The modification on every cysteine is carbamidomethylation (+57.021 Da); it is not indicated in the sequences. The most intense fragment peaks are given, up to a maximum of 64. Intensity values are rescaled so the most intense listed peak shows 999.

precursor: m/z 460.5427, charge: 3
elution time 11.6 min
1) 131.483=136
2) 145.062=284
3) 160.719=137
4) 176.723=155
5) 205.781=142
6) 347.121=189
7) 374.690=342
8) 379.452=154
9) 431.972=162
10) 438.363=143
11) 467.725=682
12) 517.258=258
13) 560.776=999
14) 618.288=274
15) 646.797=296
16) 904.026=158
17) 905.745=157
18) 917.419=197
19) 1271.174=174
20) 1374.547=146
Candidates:
1. SGDSVGESRGEGSR (confidence 90%)
Elemental formula: C51H86N20O25 | Bond coverage: 6 of 13 | Taxon: Trichoplusia ni | Observed mass: 1378.606 Da
Marked peaks: {"145.062": "b2", "347.121": "b4", "374.690": "y7^2", "467.725": "y9^2", "517.258": "y10^2", "560.776": "y11^2", "618.288": "y12^2", "646.797": "y13^2", "917.419": "y9-NH3"}

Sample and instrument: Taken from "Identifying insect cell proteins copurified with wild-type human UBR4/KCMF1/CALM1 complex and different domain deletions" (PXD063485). The sample derives from Trichoplusia ni. Sample conditions: strain: High Five cells; material: purified recombinant human UBR4/KCMF1/CALM1 complex with copurified insect proteins; extract: HisTrap affinity and size-exclusion purification. The digest was prepared with trypsin. Mass spectrometer Orbitrap Exploris 480, fragmentation HCD.